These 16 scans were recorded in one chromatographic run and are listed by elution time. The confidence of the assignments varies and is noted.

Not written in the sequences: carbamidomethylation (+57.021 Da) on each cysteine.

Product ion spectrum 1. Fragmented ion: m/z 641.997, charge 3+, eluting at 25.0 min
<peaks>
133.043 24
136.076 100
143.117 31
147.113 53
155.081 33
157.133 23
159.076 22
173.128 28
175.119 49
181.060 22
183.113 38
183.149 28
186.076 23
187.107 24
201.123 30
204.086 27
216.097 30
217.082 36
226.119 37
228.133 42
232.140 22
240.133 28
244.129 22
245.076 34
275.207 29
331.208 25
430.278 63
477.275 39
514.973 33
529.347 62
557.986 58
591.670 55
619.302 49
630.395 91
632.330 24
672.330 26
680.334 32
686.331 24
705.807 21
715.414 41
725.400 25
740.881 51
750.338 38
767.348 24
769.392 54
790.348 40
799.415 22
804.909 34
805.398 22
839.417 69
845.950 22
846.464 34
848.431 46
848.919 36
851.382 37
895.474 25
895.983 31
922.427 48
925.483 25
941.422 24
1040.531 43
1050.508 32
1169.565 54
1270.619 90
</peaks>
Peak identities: {"147.113": "y1", "275.207": "y2", "925.483": "y8", "1040.531": "y9", "1169.565": "y10", "1270.619": "y11", "740.881": "y13^2", "769.392": "y14^2", "804.909": "y15^2", "848.431": "y16^2", "228.133": "b3", "839.417": "y16-H2O^2", "216.097": "internal SAG", "226.119": "internal AGP", "136.076": "imm. Y"}
Candidate peptides:
- GAVSAGPITEDEATSYVKK isolated at M+1 - 0.99
Bond coverage: 10 of 18

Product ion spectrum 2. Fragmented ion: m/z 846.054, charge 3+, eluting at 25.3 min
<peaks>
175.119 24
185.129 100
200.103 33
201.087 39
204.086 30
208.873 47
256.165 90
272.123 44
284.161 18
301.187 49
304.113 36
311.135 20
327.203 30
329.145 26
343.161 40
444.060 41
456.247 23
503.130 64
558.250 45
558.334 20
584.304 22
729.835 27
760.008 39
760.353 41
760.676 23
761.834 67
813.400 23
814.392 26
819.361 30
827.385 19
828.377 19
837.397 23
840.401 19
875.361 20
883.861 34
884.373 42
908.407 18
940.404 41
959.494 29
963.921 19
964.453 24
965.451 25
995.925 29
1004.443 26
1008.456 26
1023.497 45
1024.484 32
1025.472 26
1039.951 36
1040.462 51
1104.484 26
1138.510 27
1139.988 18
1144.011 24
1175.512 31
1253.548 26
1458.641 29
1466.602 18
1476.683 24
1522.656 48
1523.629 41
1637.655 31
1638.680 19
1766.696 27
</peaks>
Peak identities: {"301.187": "y3", "558.334": "y5", "1139.988": "y21^2", "1175.512": "y22^2", "185.129": "b2", "256.165": "b3", "284.161": "y3-NH3"}
Candidate peptides:
- AIASEAQIEDGPDDDGNMFTRPGK isolated at M+2 - 0.60

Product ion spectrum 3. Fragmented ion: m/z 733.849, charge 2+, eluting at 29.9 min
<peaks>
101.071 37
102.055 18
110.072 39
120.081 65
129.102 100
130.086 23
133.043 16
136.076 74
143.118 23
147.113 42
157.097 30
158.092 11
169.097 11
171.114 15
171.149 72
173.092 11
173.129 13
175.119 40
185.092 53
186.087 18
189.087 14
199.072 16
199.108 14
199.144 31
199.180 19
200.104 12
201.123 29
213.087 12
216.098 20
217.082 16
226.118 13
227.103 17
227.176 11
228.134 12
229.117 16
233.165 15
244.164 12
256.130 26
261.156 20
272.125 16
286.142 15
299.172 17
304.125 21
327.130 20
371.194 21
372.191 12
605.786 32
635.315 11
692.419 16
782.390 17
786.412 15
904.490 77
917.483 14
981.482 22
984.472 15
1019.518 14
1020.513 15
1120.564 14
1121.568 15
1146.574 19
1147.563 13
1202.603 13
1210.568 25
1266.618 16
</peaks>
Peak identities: {"147.113": "y1", "984.472": "y8", "1210.568": "y10", "605.786": "y10^2", "185.092": "b2", "256.130": "b3", "129.102": "y1-H2O", "130.086": "y1-NH3", "1146.574": "y10-CH4SO", "157.097": "a2", "228.134": "a3", "102.055": "imm. E", "120.081": "imm. F"}
Candidate peptides:
- SPAPEFVM(+15.99)EVTDK isolated at M+1 - 0.45

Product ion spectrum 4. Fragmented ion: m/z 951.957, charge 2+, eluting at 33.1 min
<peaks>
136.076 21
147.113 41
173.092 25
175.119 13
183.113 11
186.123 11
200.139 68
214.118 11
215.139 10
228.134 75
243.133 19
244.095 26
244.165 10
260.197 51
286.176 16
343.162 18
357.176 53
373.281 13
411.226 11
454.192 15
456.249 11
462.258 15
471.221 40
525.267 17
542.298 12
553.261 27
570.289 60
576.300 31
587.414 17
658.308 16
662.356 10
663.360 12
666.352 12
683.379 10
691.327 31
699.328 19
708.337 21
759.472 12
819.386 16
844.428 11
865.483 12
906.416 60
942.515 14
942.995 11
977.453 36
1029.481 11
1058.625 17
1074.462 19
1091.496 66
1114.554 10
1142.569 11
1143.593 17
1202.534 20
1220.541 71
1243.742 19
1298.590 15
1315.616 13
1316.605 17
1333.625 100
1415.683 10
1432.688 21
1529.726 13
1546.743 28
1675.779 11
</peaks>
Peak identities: {"147.113": "y1", "260.197": "y2", "462.258": "y4", "576.300": "y5", "691.327": "y6", "819.386": "y7", "906.416": "y8", "977.453": "y9", "1091.496": "y10", "1220.541": "y11", "1333.625": "y12", "1432.688": "y13", "1546.743": "y14", "1675.779": "y15", "228.134": "b2", "357.176": "b3", "471.221": "b4", "570.289": "b5", "683.379": "b6", "1074.462": "y10-NH3", "1202.534": "y11-H2O", "1315.616": "y12-H2O", "1316.605": "y12-NH3", "658.308": "y12-H2O^2", "708.337": "y13-NH3^2", "454.192": "b4-NH3", "553.261": "b5-NH3", "666.352": "b6-NH3", "200.139": "a2", "186.123": "internal NV-CO", "214.118": "internal NV", "215.139": "internal LE-CO", "243.133": "internal LE", "244.095": "internal EN", "343.162": "internal ENV", "456.249": "internal LENV"}
Candidate peptides:
- NLENVLENASQDNSDLK - 0.99
Bond coverage: 14 of 16
Termini: one end was not made by the enzyme

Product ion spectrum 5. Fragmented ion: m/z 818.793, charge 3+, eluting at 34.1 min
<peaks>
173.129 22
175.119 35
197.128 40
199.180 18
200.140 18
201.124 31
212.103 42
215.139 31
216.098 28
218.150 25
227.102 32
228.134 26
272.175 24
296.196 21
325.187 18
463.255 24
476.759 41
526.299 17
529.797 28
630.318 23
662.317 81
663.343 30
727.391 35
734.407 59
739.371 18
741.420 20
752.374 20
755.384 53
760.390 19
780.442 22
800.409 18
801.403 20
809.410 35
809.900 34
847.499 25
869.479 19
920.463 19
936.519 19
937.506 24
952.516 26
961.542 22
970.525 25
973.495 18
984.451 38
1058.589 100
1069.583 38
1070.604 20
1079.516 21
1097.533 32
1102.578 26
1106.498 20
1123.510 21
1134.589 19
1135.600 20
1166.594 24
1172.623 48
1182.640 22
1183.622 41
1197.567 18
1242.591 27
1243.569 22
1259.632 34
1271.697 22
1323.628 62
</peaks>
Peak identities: {"463.255": "y4", "734.407": "y7", "847.499": "y8", "961.542": "y9", "1058.589": "y10", "529.797": "y10^2", "1172.623": "y11", "1271.697": "y12", "741.420": "b7", "869.479": "b8", "970.525": "b9", "1069.583": "b10", "296.196": "b3-NH3", "952.516": "b9-H2O", "476.759": "b9-H2O^2", "526.299": "b10-H2O^2", "325.187": "internal PNI"}
Candidate peptides:
- ALKEEGIQTVLVNPNIATVQTSK isolated at M+1 - 0.99
Bond coverage: 11 of 22

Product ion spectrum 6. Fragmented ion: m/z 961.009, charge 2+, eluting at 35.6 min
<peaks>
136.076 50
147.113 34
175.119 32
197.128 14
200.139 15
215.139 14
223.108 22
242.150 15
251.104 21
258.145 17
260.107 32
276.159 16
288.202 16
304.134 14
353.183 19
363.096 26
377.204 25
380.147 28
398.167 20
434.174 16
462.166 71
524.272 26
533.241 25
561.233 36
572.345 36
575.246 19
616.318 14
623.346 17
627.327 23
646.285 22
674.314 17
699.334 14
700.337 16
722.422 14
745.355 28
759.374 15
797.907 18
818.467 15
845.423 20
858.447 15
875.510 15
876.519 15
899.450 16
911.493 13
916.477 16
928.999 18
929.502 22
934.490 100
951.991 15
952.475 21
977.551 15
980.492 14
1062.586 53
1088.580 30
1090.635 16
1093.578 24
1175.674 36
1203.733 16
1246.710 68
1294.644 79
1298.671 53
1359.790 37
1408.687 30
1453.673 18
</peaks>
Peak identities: {"147.113": "y1", "276.159": "y2", "377.204": "y3", "524.272": "y4", "623.346": "y5", "722.422": "y6", "934.490": "y8", "1062.586": "y9", "1175.674": "y10", "1246.710": "y11", "1359.790": "y12", "260.107": "b2", "462.166": "b4", "561.233": "b5", "674.314": "b6", "745.355": "b7", "858.447": "b8", "258.145": "y2-H2O", "916.477": "y8-H2O", "434.174": "a4", "533.241": "a5", "951.991": "p-NH3^2", "363.096": "internal CSD"}
Candidate peptides:
- VCSDVIALKPDVVFTEK isolated at M+1 - 0.99
Bond coverage: 13 of 16

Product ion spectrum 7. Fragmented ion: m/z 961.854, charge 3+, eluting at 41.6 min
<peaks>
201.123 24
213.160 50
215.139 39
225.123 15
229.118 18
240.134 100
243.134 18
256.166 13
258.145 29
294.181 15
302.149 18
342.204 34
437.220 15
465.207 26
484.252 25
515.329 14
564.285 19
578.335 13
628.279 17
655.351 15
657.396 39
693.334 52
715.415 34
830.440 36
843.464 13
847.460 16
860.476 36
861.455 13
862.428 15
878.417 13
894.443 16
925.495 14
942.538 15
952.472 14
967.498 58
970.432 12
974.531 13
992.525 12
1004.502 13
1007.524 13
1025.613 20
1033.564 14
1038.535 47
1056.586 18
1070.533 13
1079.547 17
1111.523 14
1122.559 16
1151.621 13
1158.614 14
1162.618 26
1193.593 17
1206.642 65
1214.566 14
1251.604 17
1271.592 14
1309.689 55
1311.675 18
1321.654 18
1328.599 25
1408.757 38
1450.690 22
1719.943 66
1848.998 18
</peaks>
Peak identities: {"515.329": "y4", "715.415": "y6", "830.440": "y7", "967.498": "y8", "484.252": "y8^2", "1038.535": "y9", "1151.621": "y10", "1309.689": "y12", "655.351": "y12^2", "1408.757": "y13", "1719.943": "y16", "860.476": "y16^2", "1848.998": "y17", "974.531": "y18^2", "1206.642": "y22^2", "847.460": "y23^3", "213.160": "b2", "342.204": "b3", "1033.564": "b9", "1162.618": "b10", "201.123": "internal VT", "215.139": "internal TI", "225.123": "internal LE-H2O", "229.118": "internal VE", "240.134": "internal EK-H2O", "243.134": "internal LE", "258.145": "internal EK", "302.149": "internal PGF", "564.285": "internal PGFYV"}
Candidate peptides:
- VLEKPGFYVEPTIVTGLAHDAEIVQR isolated at M+2 - 0.99
Bond coverage: 14 of 25

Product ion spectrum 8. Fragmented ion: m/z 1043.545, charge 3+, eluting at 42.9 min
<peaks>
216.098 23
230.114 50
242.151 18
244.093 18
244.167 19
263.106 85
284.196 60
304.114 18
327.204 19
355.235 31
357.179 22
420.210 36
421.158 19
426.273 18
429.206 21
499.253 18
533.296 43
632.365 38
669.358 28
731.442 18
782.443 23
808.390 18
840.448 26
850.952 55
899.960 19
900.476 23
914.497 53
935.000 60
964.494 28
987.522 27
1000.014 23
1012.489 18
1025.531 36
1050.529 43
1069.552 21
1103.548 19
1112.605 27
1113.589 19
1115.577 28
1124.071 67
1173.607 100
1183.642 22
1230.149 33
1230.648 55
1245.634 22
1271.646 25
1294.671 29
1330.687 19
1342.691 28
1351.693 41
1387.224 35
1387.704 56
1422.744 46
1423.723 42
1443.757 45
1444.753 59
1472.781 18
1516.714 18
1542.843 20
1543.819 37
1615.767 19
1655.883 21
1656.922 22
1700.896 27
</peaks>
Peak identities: {"420.210": "y4", "533.296": "y5", "632.365": "y6", "964.494": "y19^2", "1000.014": "y20^2", "1050.529": "y21^2", "1124.071": "y22^2", "1173.607": "y23^2", "1230.149": "y24^2", "1351.693": "y26^2", "1387.224": "y27^2", "1422.744": "y28^2", "284.196": "b3", "355.235": "b4", "426.273": "b5", "669.358": "b7", "782.443": "b8", "1443.757": "b15", "1342.691": "y26-H2O^2", "1112.605": "b11-NH3", "1183.642": "b12-NH3", "216.098": "internal DQ-CO", "242.151": "internal QI", "244.093": "internal DQ", "357.179": "internal DQI", "1230.648": "y24^2 isotope", "1444.753": "b15 isotope"}
Candidate peptides:
- ALVAADQIVFTAEGGDRPDASNVVVVITDGK isolated at M+1 - 0.99
Bond coverage: 13 of 30

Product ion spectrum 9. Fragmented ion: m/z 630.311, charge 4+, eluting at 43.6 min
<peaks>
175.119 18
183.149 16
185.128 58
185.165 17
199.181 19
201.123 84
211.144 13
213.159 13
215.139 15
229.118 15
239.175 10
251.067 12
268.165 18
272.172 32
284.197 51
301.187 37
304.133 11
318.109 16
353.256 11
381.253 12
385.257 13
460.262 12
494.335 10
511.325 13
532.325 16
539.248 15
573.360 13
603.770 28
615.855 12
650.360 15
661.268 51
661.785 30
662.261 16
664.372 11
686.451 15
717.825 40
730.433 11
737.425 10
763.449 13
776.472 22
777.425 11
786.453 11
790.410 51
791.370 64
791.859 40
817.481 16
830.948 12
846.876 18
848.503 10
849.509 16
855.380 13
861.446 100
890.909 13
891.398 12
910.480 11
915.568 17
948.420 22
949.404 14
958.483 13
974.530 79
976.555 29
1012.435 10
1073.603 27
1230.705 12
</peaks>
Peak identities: {"175.119": "y1", "460.262": "y3", "539.248": "y8^2", "603.770": "y9^2", "717.825": "y11^2", "791.370": "y12^2", "855.380": "y13^2", "890.909": "y14^2", "948.420": "y15^2", "1012.435": "y16^2", "268.165": "b3", "381.253": "b4", "494.335": "b5", "737.425": "b7", "846.876": "y13-NH3^2", "353.256": "a4"}
Candidate peptides:
- GPILLQDAQFLDEMSHFDRER isolated at M+1 - 0.99
Bond coverage: 12 of 20

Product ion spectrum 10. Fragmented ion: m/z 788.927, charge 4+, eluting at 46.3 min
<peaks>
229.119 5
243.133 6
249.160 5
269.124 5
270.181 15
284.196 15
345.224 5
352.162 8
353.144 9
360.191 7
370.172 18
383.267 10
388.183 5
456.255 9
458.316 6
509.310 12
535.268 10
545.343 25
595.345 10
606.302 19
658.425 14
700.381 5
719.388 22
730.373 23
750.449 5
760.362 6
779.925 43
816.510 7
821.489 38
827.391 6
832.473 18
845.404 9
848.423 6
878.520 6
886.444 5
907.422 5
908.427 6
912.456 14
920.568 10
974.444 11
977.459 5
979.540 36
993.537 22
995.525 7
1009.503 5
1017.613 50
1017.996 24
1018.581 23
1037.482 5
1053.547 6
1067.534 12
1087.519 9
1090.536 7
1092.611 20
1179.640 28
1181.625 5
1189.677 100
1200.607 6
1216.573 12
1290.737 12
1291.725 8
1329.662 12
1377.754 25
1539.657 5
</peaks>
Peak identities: {"345.224": "y3", "458.316": "y4", "545.343": "y5", "658.425": "y6", "821.489": "y7", "920.568": "y8", "1017.613": "y9", "509.310": "y9^2", "270.181": "b3", "383.267": "b4", "912.456": "b17^2", "1017.996": "b19^2", "1067.534": "b20^2", "1009.503": "b19-NH3^2", "284.196": "internal ILG", "360.191": "internal PVY"}
Candidate peptides:
- GLVLLTEEELSKHDGSDPNVPVYLSILGR isolated at M+2 - 0.90
Bond coverage: 11 of 28

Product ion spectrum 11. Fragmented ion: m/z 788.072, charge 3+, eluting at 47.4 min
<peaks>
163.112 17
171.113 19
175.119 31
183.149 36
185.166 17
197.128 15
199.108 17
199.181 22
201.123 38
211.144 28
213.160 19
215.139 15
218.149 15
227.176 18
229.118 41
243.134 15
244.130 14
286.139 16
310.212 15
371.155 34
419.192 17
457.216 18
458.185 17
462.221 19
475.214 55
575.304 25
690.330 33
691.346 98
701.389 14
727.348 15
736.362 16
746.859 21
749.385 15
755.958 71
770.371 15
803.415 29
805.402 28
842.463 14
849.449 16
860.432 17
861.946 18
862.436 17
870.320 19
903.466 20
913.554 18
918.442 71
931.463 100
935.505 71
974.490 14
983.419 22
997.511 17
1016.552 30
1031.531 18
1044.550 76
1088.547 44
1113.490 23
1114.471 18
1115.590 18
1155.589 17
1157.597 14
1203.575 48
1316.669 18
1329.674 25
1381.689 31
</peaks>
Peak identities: {"218.149": "y2", "462.221": "y4", "575.304": "y5", "690.330": "y6", "803.415": "y7", "918.442": "y8", "1031.531": "y9", "1088.547": "y10", "1203.575": "y11", "1316.669": "y12", "860.432": "b8", "931.463": "b9", "1044.550": "b10", "1329.674": "b13", "201.123": "y2-NH3", "903.466": "a9", "1016.552": "a10", "286.139": "internal LDG"}
Candidate peptides:
- SDIRPFGSAILDGIDLDIEDAK isolated at M+2 - 0.99
Bond coverage: 12 of 21

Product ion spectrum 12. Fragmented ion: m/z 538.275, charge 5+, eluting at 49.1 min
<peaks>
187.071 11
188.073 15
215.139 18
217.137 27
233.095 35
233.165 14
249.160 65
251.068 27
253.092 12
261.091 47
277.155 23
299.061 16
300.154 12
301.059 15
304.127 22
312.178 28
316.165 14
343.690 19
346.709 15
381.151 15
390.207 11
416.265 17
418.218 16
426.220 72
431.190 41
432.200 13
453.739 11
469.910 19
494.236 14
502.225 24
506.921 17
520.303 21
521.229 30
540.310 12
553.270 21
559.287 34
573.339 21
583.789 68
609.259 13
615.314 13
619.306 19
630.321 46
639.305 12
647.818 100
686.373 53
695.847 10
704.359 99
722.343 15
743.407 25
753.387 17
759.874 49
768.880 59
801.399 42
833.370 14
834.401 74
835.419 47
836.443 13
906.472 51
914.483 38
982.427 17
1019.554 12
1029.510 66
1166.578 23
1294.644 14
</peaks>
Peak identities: {"312.178": "y2", "277.155": "b2", "573.339": "b5", "835.419": "b7", "418.218": "b7^2", "906.472": "b8", "453.739": "b8^2", "1019.554": "b9", "1166.578": "b10", "583.789": "b10^2", "753.387": "b20^3", "249.160": "a2", "300.154": "internal DAL", "316.165": "internal PAF", "431.190": "internal PAFD", "502.225": "internal PAFDA", "615.314": "internal PAFDAL"}
Candidate peptides:
- YLKPAFDALM(+15.99)RIGGYDLGFLDHR isolated at M+3 - 0.45

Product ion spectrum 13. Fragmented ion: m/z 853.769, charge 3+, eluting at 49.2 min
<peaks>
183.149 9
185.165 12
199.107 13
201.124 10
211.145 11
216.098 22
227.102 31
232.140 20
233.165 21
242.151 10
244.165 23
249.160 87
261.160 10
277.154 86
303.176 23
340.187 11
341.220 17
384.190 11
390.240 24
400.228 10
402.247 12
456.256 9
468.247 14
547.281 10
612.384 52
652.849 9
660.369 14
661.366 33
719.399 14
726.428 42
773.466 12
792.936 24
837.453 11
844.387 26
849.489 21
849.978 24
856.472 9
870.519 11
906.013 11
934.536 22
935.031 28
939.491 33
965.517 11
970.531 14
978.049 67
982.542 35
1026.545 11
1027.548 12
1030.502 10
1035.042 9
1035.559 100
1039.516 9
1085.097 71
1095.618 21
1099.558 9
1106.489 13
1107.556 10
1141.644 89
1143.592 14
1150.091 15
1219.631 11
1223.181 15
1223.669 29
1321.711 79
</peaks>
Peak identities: {"303.176": "y2", "402.247": "y3", "612.384": "y5", "726.428": "y6", "982.542": "y8", "1095.618": "y9", "1321.711": "y11", "661.366": "y11^2", "216.098": "b3", "837.453": "y7-NH3", "965.517": "y8-NH3", "652.849": "y11-NH3^2", "1106.489": "b11-H2O", "242.151": "internal GAL", "340.187": "internal LPE", "341.220": "internal LVQ", "468.247": "internal PELQ"}
Candidate peptides:
- SGALSVDEFMSLPELQQNPLVQR isolated at M+1 - 0.90
Bond coverage: 8 of 22

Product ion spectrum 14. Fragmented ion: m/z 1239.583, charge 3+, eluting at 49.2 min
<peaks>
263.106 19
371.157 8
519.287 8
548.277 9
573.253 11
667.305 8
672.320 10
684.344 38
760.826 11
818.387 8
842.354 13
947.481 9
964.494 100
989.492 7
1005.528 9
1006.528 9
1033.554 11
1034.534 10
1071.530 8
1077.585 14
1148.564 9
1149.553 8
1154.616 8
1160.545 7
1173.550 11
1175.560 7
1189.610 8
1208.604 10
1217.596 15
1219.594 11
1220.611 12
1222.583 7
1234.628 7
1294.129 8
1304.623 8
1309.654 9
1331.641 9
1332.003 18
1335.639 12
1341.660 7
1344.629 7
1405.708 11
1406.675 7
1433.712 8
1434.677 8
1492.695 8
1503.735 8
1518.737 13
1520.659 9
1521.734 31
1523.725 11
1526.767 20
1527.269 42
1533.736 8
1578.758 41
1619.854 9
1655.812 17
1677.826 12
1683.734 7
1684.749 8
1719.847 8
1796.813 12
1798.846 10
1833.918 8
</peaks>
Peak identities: {"964.494": "y8", "1077.585": "y9", "1208.604": "y10", "1309.654": "y11", "1521.734": "y13", "1578.758": "y14", "1677.826": "y15", "573.253": "b5", "672.320": "b6", "1173.550": "b10", "1520.659": "b13", "760.826": "b13^2", "1683.734": "b14", "842.354": "b14^2", "1796.813": "b15", "947.481": "y8-NH3", "1406.675": "y12-H2O", "1503.735": "y13-H2O", "371.157": "internal GPDT", "1684.749": "b14 isotope"}
Candidate peptides:
- SNEELVKDEEAM(+15.99)EYLLEVGPDTMIPCFSVNLK isolated at M+1 - 0.90
Bond coverage: 13 of 31

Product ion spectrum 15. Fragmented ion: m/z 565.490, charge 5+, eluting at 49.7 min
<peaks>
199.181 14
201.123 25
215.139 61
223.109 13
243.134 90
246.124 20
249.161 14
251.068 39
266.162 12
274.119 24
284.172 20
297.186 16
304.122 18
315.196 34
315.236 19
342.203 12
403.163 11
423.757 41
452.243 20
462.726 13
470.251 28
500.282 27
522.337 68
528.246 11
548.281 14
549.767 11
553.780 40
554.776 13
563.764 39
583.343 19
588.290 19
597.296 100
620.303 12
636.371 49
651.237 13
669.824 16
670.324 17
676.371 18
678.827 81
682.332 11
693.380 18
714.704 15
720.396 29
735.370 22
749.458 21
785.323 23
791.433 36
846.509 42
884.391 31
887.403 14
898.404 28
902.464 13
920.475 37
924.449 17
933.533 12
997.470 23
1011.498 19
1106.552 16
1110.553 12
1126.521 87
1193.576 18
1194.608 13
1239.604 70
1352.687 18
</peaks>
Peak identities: {"284.172": "y2", "470.251": "y3", "720.396": "y5", "791.433": "y6", "920.475": "y7", "1106.552": "y8", "553.780": "y8^2", "1193.576": "y9", "597.296": "y9^2", "678.827": "y10^2", "735.370": "y11^2", "243.134": "b2", "342.203": "b3", "924.449": "b9", "462.726": "b9^2", "528.246": "b10^2", "1126.521": "b11", "563.764": "b11^2", "1239.604": "b12", "620.303": "b12^2", "1352.687": "b13", "266.162": "y2-H2O", "452.243": "y3-H2O", "902.464": "y7-H2O", "588.290": "y9-H2O^2", "669.824": "y10-H2O^2", "215.139": "a2", "246.124": "internal SW-CO", "274.119": "internal SW", "403.163": "internal SWE", "670.324": "y10-H2O^2 isotope"}
Candidate peptides:
- LEVSEAGTHMAILLYSWEAHLWHK isolated at M+2 - 0.99
Bond coverage: 15 of 23

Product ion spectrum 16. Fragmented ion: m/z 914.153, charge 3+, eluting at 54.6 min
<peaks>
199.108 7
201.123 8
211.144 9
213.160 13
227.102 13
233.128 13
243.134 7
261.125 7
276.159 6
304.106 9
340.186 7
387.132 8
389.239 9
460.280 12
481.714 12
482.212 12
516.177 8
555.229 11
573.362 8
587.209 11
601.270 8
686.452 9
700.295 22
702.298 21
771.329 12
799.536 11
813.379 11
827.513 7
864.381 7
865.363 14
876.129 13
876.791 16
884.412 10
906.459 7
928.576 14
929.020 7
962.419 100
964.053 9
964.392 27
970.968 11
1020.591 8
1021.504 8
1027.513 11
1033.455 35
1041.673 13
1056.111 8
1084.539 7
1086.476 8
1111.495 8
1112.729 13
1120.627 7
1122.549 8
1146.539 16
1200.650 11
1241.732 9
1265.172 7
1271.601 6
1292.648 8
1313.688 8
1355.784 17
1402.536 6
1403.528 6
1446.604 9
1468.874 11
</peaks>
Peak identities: {"276.159": "y2", "389.239": "y3", "460.280": "y4", "573.362": "y5", "686.452": "y6", "799.536": "y7", "928.576": "y8", "1041.673": "y9", "1241.732": "y11", "1355.784": "y12", "1468.874": "y13", "964.053": "y18^2", "1020.591": "y19^2", "1056.111": "y20^2", "1120.627": "y21^2", "1200.650": "y22^2", "1265.172": "y23^2", "1313.688": "y24^2", "876.129": "y24^3", "211.144": "b2", "340.186": "b3", "700.295": "b6", "813.379": "b7", "884.412": "b8", "1086.476": "b10", "1271.601": "b12", "906.459": "b17^2", "970.968": "b18^2", "1027.513": "b19^2", "482.212": "b4-H2O", "516.177": "internal PECE"}
Candidate peptides:
- IPECEALASDGKLNEALEILLALEK isolated at M+1 - 0.99
Bond coverage: 20 of 24

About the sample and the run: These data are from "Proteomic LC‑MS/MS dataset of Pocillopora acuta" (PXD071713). Species sampled: Pocillopora acuta. Pools of 10 larvae extracted with TFA and neutralised with Tris, reduced (TCEP), alkylated (chloroacetamide), trypsin-digested and C18-desalted. NanoLC on CSH C18 with a 45 min gradient, Q Exactive HF, positive ESI, Top20 DDA. Experimental condition: material: whole larvae (pool of 10); time: stage 4 settler. Enzymatic digestion was performed using trypsin. Precursors were fragmented using HCD; instrument: Q Exactive HF.